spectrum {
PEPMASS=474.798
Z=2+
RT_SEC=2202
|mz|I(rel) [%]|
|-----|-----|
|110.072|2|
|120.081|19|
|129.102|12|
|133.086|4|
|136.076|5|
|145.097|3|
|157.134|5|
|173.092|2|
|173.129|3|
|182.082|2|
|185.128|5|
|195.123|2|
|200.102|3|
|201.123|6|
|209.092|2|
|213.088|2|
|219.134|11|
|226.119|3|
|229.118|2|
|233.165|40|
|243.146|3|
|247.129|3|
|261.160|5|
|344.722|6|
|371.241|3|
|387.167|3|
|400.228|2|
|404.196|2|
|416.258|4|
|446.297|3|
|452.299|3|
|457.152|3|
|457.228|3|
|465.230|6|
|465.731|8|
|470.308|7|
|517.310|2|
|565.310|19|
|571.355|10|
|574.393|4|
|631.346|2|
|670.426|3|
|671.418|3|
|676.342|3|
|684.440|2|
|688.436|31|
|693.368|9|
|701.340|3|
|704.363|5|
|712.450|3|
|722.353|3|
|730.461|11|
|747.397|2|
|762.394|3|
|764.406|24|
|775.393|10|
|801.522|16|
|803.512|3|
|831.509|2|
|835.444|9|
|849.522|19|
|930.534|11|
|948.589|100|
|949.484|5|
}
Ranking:
1) FINKKVTV - confident
Mods: none; Molecular formula: C45H77N11O11; Calculated mass: 947.5804 Da; Cleavages seen: 6 of 7; Precursor neutral mass: 947.581 Da
Fragment assignments: precursor 948.589, a2 233.165, y6 688.436, Imm-F 120.081, y7 801.522, y2 219.134, b6 730.461, internal NKKV 470.308, y6^2 344.722, y2-H2O 201.123, b2 261.160, y5 574.393, b7^2 416.258, internal NKK 371.241, y4 446.297, y6-H2O 670.426, a7 803.512, b6-H2O 712.450, b7 831.509
Looks chimeric with: LAAQGARVY (2+, m/z 474.77): y1 182.082, b2 185.128, y5 565.310, y6 693.368, y7 764.406, y8 835.444

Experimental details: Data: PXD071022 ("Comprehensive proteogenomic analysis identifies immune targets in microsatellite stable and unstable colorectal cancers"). Sample source (organism): Homo sapiens. Digestion: none; peptides measured without protease treatment. MS instrument: Orbitrap Ascend.